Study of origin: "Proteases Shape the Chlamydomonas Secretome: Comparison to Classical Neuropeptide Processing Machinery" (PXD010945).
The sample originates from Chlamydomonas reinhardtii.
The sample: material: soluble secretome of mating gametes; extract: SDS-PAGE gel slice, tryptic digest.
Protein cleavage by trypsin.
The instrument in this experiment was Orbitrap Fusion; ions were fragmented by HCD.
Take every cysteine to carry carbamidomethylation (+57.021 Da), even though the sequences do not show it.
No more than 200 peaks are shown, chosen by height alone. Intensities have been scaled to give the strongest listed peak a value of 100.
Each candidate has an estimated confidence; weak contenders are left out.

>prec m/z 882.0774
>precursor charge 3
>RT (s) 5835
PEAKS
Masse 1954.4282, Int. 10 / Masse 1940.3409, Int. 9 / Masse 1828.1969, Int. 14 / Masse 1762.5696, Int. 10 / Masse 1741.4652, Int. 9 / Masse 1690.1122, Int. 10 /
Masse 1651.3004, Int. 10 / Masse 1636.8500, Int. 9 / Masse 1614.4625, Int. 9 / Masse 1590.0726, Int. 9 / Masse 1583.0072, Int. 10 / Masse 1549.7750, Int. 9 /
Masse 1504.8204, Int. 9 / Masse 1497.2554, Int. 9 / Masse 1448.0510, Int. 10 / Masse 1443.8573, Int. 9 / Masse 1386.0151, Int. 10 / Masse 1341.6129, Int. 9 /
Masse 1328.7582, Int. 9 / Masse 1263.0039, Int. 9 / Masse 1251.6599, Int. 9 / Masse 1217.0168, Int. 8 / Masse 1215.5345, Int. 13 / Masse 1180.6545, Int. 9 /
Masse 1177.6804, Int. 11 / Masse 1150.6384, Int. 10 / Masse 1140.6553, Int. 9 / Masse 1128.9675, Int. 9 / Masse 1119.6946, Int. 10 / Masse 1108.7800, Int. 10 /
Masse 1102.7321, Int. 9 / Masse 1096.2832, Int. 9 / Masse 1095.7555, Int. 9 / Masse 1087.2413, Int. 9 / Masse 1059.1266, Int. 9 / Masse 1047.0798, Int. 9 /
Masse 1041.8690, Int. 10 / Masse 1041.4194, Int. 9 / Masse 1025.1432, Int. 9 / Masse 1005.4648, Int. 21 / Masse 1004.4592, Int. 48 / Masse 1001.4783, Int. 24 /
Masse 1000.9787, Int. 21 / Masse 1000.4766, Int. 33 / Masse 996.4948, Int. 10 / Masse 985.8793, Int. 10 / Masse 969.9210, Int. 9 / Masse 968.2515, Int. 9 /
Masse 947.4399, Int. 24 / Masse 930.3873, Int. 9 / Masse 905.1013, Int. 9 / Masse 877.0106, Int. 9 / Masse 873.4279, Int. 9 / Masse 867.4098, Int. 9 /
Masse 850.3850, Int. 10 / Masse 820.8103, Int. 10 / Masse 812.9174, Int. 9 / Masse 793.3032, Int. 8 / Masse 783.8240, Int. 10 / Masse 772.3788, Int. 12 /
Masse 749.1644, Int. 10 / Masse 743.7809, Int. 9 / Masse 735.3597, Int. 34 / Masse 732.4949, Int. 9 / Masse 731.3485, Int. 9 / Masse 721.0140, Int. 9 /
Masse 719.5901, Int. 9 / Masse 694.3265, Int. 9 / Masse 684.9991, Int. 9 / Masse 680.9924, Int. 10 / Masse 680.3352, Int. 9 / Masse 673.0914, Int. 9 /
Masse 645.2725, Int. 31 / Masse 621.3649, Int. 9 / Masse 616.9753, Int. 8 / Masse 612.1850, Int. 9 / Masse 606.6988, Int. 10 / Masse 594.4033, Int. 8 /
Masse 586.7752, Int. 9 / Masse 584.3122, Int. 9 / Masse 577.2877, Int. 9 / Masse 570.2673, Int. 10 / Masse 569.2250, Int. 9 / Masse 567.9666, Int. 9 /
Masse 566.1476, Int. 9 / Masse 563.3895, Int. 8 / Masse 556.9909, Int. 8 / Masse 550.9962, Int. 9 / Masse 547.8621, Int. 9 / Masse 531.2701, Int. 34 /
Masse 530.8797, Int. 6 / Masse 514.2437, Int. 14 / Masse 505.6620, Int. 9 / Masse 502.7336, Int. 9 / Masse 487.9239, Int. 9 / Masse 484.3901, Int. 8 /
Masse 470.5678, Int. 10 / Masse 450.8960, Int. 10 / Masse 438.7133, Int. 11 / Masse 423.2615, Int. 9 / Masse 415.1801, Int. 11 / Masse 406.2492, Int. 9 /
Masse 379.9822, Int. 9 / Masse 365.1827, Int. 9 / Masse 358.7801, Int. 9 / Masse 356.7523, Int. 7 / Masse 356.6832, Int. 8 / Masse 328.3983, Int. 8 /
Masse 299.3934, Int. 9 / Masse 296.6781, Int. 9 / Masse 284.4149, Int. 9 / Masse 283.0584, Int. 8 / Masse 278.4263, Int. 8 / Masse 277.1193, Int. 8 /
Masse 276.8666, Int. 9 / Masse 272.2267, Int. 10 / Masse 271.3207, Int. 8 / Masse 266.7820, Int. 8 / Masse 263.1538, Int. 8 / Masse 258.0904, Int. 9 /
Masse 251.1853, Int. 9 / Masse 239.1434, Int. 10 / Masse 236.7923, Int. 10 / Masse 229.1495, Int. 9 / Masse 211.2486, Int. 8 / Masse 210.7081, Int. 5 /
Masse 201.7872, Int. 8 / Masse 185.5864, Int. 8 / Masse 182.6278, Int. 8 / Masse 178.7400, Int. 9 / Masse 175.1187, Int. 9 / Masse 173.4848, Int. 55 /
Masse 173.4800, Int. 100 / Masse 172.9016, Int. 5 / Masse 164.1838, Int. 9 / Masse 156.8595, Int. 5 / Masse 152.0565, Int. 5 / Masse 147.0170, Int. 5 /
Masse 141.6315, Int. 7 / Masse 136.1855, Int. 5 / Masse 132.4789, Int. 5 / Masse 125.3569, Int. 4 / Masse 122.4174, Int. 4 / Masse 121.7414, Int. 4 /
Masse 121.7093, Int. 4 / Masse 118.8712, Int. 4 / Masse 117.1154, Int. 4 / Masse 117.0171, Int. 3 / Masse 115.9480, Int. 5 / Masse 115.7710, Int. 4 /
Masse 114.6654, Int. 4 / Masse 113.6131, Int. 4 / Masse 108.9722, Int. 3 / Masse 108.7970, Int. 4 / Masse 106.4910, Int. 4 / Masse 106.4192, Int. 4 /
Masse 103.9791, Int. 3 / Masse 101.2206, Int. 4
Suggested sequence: TEEGLDPGMAGGVQGQIGPDGFPCVR
Confidence in the match: 90%
Intensity explained: 20%
Backbone bonds with an ion: 8 of 25
Source protein: RRM domain-containing protein (CHLRE_17g741850v5, A8JE98)
Organism: Chlamydomonas reinhardtii
Stretches of unproven order: T1-D6, P7-M9, A10-I17, G21-F22, P23-V25
Peaks accounted for:
175.1187,y1
531.2701,y4
735.3597,y6
850.3850,y7
947.4399,y8
1004.4592,y9
502.7336,y9++
1000.4766,y20++
645.2725,b6
930.3873,b9
514.2437,y4-NH3
415.1801,int. EGLD
1000.9787,y20++ iso1
1001.4783,y20++ iso2
1005.4648,y9 iso1